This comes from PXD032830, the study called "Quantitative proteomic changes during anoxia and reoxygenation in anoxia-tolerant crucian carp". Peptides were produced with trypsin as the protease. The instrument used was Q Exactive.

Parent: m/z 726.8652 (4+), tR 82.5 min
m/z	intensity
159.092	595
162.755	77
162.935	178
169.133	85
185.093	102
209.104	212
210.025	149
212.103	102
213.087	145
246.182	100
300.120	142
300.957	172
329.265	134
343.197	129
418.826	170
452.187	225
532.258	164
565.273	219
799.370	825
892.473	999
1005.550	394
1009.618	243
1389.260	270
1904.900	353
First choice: AHEGGIYAVSWSPDSTQLISASGDKTVK
Certainty: probable, 90%
Next best: none in contention
Mods: none
Chemical formula: C127H198N34O44
Monoisotopic mass: 2903.4301 Da
Precursor mass error: +0.5 ppm
Matched intensity: 66%
Cleavages seen: 7 of 27
Stretches of unproven order: A1-H2, E3-G5, Y7-A8, V9-L18, S20-T26, V27-K28
Peaks accounted for: 246.18 is y2, 892.47 is y9, 1005.55 is y10, 209.10 is b2, 452.19 is b5, 565.27 is b6, 799.37 is b8, 185.09 is int. SP, 213.09 is int. PD, 300.12 is int. SPD, 343.20 is int. TQL, 159.09 is W immonium